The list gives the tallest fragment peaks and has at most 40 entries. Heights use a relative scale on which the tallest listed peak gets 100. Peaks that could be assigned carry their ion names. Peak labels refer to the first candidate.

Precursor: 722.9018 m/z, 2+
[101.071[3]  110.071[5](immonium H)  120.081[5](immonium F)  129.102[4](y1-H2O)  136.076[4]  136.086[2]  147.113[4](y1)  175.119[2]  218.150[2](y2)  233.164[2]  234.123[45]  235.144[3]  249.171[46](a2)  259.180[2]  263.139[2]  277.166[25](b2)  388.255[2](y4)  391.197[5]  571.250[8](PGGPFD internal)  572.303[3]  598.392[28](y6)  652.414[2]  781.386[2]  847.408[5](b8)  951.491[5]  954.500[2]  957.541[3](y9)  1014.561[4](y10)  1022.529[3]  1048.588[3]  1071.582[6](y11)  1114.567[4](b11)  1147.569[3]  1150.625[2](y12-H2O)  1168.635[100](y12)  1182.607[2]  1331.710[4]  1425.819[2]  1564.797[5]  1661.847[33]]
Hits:
* [Delta:H(2)C(2)]-LHPGGPFDPLGLAK - 80%
Neutral mass: 1443.789 Da

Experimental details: The specimen is from Nicotiana benthamiana. Experimental condition: material: leaf nuclear fractions and isolated Cajal bodies; extract: fluorescence-activated sorted nuclei and particles, crosslink reversed; method: label-free, Orbitrap Exploris 480, top20 HCD; pooled peak list. Proteins were proteolysed with trypsin. Peaks come from MaxQuant's processed lists, in which most multiply charged fragments are given as 1+.